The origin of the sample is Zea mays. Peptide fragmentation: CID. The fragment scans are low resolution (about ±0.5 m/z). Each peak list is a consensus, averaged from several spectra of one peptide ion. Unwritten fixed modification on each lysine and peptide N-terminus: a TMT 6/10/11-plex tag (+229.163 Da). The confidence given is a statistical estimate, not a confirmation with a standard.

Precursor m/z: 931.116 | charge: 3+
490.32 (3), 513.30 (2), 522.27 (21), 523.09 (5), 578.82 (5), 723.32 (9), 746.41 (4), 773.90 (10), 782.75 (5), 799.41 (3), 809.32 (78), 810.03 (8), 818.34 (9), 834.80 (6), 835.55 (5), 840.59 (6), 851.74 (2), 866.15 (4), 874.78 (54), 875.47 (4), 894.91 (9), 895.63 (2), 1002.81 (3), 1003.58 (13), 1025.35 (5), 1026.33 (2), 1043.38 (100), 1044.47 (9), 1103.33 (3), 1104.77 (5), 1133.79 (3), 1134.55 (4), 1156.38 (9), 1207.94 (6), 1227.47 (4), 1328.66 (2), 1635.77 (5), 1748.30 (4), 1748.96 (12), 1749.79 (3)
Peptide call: LPITWYPESFTAIPM[+15.9949]TDM[+15.9949]NM[+15.9949]R
How sure: 90%
PTMs: oxidation on M15, oxidation on M18 and oxidation on M20
Molecular formula: C122[13C]4H192N27[15N]O37S3
Explained intensity: 83%
Order taken from the database: L1-W5, P7-F10, P14-M15, T16-R21
Ion assignments:
* 522.27 = y8++
* 578.82 = y9++
* 723.32 = b10-H2O++
* 773.90 = b11-H2O++
* 799.41 = y6
* 809.32 = b12-H2O++
* 818.34 = b12++
* 840.59 = b5
* 866.15 = b13-H2O++
* 874.78 = b13++
* 894.91 = y15++
* 1003.58 = b6
* 1025.35 = y8-H2O
* 1043.38 = y8
* 1044.47 = y8 isotope
* 1156.38 = y9
* 1227.47 = y10
* 1328.66 = y11
* 1635.77 = b12
* 1748.96 = b13
* 1749.79 = b13 isotope